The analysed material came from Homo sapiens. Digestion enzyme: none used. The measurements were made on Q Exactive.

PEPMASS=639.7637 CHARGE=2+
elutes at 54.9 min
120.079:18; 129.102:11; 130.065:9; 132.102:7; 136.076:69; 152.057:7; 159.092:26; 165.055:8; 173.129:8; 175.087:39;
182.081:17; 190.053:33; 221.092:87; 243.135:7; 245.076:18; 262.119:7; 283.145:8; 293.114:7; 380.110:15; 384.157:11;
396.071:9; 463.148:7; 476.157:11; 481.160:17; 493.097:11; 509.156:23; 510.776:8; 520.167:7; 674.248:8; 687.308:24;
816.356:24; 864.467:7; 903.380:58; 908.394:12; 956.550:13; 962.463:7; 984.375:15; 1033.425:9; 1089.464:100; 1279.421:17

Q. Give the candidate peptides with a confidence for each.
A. (+42.01)-M(+15.99)WSEGRYEY
Match confidence: 99%

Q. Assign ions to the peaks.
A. 182.081 = y1 | 687.308 = y5 | 816.356 = y6 | 903.380 = y7 | 1089.464 = y8 | 190.053 = b1 | 293.114 = y2-H2O | 136.076 = immonium Y | 159.092 = immonium W

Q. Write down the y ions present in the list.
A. y1, y5, y6, y7 and y8.

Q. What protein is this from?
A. Periphilin-1 (PPHLN1, Q8NEY8), residues 1 to 9.